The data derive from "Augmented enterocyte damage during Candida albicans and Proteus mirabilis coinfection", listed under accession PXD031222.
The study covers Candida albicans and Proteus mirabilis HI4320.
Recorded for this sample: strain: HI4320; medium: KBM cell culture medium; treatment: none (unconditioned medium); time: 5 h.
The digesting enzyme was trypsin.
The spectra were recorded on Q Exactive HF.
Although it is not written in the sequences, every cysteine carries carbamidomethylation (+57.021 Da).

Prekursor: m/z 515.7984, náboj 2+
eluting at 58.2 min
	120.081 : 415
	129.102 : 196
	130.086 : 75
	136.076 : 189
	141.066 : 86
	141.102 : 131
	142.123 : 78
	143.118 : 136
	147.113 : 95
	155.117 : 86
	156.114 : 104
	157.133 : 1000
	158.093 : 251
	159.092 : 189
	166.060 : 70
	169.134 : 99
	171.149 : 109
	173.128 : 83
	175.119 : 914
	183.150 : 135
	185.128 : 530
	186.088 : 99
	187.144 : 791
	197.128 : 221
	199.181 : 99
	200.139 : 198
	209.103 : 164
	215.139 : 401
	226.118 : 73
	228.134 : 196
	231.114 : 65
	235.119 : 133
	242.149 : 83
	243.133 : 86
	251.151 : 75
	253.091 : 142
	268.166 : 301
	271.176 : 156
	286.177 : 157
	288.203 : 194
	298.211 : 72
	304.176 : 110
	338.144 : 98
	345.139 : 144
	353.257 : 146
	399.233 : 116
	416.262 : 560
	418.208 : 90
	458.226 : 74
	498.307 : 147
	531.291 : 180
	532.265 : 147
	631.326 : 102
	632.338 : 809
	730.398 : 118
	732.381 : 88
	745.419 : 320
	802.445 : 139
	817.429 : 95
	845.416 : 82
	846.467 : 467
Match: ALTLTDQLR
ID confidence: near certain
Runners-up: nothing close
Mods: none
Elemental formula: C44H79N13O15
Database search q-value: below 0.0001
Taxon: Proteus mirabilis
Order not shown by the fragments: A1-L2
Peak assignments: 157.133: a2 | 158.093: y1-NH3 | 175.119: y1 | 185.128: b2 | 187.144: LT-CO internal | 197.128: LT-H2O internal | 215.139: LT internal | 242.149: QL internal | 268.166: b3-H2O | 271.176: y2-NH3 | 286.177: b3 | 288.203: y2 | 345.139: TDQ internal | 399.233: y3-NH3 | 416.262: y3 | 458.226: LTDQ internal | 531.291: y4 | 632.338: y5 | 745.419: y6 | 846.467: y7